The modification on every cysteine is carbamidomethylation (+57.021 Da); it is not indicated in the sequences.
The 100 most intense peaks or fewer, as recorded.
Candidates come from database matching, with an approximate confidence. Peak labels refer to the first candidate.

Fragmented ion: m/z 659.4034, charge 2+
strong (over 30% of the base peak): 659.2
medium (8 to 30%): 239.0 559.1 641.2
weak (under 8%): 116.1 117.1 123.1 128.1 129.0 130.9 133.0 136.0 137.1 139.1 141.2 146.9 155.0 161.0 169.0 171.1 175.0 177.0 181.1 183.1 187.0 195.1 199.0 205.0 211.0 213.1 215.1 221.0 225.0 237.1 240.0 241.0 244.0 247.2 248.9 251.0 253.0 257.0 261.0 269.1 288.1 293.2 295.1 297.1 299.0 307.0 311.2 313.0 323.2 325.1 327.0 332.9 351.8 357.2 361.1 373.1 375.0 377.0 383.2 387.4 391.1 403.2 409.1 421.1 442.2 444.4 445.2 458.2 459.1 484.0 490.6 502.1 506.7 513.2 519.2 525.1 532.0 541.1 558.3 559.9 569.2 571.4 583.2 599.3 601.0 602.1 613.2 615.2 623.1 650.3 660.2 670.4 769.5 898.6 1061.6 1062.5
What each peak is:
ion	m/z
y1 +R	175.0
y2 +L	288.1
y4 +AV	458.2
y5 +L	571.4
y6 +V	670.4
y7 +V	769.5
y8 +E	898.6
y9 +Y	1061.6
b2 +QK	257.0
b2-H2O	239.0
b3-NH3	403.2
imm. Y	136.0
y9 isotope	1062.5
Best candidate: QKYEVVLAVLR 99%
Molecular formula: C61H104N16O16 | Calculated monoisotopic mass: 1316.7816 Da | Precursor error: +8.1 ppm | Backbone bonds with an ion: 8 of 10 | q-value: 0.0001 | Source protein: Uncharacterized protein ORF107 (ORF107, F1D1C9) | Position in protein: 48-58 | Measured neutral mass: 1316.792 Da

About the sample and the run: The study's record names Vibrio cholerae O1 biovar El Tor str. N16961 and Vibrio phage ICP1_2006_E. Recorded for this sample: strain: ICP1_2006_Dha_E deltaCRISPR deltacas2-3; material: purified ICP1 virions; genotype: PLE-negative host; treatment: infection with ICP1_2006_Dha_E deltaCRISPR deltacas2-3 at MOI 2.5. The sample was digested using trypsin. The instrument was Orbitrap Fusion Lumos, and the fragmentation method was HCD. MS2 resolution: low (0.5 m/z tolerance).